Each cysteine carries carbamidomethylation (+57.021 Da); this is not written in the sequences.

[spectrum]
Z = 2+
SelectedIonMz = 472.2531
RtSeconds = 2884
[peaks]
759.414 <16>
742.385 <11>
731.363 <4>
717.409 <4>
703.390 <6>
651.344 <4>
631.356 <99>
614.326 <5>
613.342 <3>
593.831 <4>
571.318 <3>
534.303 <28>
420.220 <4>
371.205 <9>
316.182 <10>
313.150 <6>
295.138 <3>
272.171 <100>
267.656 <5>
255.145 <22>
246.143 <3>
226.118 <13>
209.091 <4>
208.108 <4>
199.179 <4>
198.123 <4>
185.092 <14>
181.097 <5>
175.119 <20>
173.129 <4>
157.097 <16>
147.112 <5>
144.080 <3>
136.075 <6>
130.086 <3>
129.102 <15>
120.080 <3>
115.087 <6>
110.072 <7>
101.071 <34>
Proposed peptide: SPQPPYVR
Est. probability: 95%
Next best: nothing close
Chemical formula: C43H66N12O12
Monoisotopic mass: 942.4923 Da
Precursor mass error: -0.7 ppm
Cleavages seen: 4 of 7
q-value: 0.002
Organism: Mus musculus
Stretches of unproven order: S1-P2, P5-V7
Matched peaks:
y5+: 631.36
imm Q: 101.07
y4+: 534.30
y1+: 175.12
a2+: 157.10
y6+: 759.41
b2+: 185.09
internal-PQ: 226.12
y6-NH3+: 742.39
y5++: 316.18
imm Y: 136.08
b3+: 313.15
y5-NH3+: 614.33
y4++: 267.66
internal-PQ-CO: 198.12
y3-NH3+: 420.22
b3-H2O+: 295.14

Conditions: organism=Mus musculus. The sample: genotype: wild type; material: kidney; extract: integral membrane fraction (carbonate-extracted); time: adult. The peptides result from digestion with trypsin.